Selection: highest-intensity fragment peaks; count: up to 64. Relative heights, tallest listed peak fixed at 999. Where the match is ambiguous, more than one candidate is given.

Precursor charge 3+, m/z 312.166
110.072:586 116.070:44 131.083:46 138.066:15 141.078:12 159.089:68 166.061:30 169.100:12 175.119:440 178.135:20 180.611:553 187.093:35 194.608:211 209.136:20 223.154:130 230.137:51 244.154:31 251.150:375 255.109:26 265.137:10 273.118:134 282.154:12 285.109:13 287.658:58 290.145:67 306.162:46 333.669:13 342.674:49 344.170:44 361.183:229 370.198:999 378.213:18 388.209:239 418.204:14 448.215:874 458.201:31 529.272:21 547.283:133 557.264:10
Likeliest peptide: HLHVSADR 0.99
Modifications: none | Calculated mass: 933.4781 Da | Explained intensity: 81% | Bond coverage: 6 of 7 | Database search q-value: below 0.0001 | Order taken from the database: H1-L2
Interpreted peaks:
175.119	y(1)
290.145	y(2)
361.183	y(3)
448.215	y(4)
547.283	y(5)
342.674	y(6)^2
251.150	b(2)
388.209	b(3)
194.608	b(3)^2
287.658	b(5)^2
273.118	y(2)-NH3
529.272	y(5)-H2O
265.137	y(5)-H2O^2
333.669	y(6)-H2O^2
370.198	b(3)-H2O
223.154	a(2)
306.162	precursor-H2O^3
110.072	immonium H

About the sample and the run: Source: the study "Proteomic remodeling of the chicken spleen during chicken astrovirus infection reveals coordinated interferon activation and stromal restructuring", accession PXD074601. organism=Gallus gallus. Sample details: strain: specific-pathogen-free White Leghorn; material: spleen; time: 4 days post-infection. Enzymatic digestion was performed using trypsin. The peptides were measured on Q Exactive.